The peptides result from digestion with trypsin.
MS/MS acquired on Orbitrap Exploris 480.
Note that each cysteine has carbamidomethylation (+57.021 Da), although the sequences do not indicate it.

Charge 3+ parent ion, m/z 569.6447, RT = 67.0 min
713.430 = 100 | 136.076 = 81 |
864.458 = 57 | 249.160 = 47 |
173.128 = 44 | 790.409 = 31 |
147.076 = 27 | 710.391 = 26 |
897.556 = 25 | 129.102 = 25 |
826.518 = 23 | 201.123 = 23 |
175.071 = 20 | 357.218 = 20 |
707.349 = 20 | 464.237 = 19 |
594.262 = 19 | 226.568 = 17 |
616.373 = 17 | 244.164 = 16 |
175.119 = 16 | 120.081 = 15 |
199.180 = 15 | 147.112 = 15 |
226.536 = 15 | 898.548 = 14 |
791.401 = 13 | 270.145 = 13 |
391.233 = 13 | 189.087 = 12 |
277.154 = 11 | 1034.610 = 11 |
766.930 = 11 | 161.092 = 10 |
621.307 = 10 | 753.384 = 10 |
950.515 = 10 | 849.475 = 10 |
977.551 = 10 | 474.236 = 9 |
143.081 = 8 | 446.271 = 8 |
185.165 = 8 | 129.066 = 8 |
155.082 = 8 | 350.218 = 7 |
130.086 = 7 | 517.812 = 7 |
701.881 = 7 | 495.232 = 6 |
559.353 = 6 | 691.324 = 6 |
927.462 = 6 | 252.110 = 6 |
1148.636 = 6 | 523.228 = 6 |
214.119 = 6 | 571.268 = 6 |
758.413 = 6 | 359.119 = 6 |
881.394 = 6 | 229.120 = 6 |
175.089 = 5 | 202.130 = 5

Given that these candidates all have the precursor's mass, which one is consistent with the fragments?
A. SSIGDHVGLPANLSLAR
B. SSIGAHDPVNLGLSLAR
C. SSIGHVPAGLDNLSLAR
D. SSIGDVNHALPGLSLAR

Choice D, SSIGDVNHALPGLSLAR.

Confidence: confident, 99%
Fragment annotation: 713.430 (y7); 147.076 (a2); 710.391 (y14^2); 897.556 (y9); 826.518 (y8); 175.071 (b2); 357.218 (y7^2); 616.373 (y6); 175.119 (y1); 270.145 (b3-H2O); 1034.610 (y10); 766.930 (y15^2); 446.271 (y4); 517.812 (y10^2); 701.881 (y14-NH3^2); 559.353 (y5); 1148.636 (y11); 758.413 (y15-NH3^2); 881.394 (b9)